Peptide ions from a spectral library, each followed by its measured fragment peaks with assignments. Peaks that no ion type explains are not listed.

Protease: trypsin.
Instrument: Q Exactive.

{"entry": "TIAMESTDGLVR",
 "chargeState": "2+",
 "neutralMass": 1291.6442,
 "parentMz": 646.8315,
 "data": [[104.053,0.03,"Imm-M"],[175.090,0.05,"internal-AM-28"],[175.119,0.13,"y1"],[187.144,1.00,"a2"],[203.085,0.06,"internal-AM"],[215.139,0.46,"b2"],[286.175,0.23,"b3"],[444.293,0.11,"y4"],[559.322,0.04,"y5"],[747.398,0.17,"y7"],[876.441,0.19,"y8"],[1007.481,0.12,"y9"],[1078.518,0.44,"y10"]]}
Posterior probability: 99%

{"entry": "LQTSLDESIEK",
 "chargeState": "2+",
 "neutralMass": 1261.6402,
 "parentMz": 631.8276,
 "data": [[201.124,0.12,"internal-SL"],[215.140,0.18,"internal-IE-28"],[225.124,0.38,"b2-17"],[242.151,0.74,"b2"],[243.134,0.18,"internal-IE"],[258.145,0.10,"y2-18"],[276.157,0.12,"y2"],[389.236,0.10,"y3"],[476.270,0.20,"y4"],[605.321,0.13,"y5"],[720.343,0.39,"y6"],[920.462,0.15,"y8"],[1021.509,1.00,"y9"]]}
Posterior probability: 99%

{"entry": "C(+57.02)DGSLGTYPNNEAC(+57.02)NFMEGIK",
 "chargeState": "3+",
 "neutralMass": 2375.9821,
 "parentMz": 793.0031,
 "data": [[184.110,0.14,"internal-PN-28"],[201.124,0.11,"internal-SL"],[212.104,0.72,"internal-PN"],[244.094,0.18,"internal-NE"],[261.092,0.13,"internal-ME"],[275.082,0.11,"internal-C(+57.02)N"],[276.067,0.22,"b2"],[315.130,0.11,"internal-NEA"],[317.221,0.67,"y3"],[318.116,0.10,"internal-MEG"],[326.147,0.54,"internal-PNN"],[333.088,0.40,"b3"],[402.108,0.69,"b4-18"],[420.120,0.44,"b4"],[422.152,0.13,"internal-C(+57.02)NF"],[446.261,0.40,"y4"],[455.191,0.59,"internal-PNNE"],[493.191,0.12,"internal-AC(+57.02)NF"],[515.193,0.14,"b5-18"],[533.199,0.13,"b5"],[577.303,0.61,"y5"],[673.260,0.43,"b7-18"],[691.269,0.14,"b7"],[724.376,0.20,"y6"],[762.340,0.23,"y13(2+)"],[836.325,0.41,"b8-18"],[838.414,0.58,"y7"],[854.344,0.20,"b8"],[998.449,0.80,"y8"],[1069.485,1.00,"y9"],[1198.531,0.18,"y10"],[1523.673,0.20,"y13"]]}
Posterior probability: 99%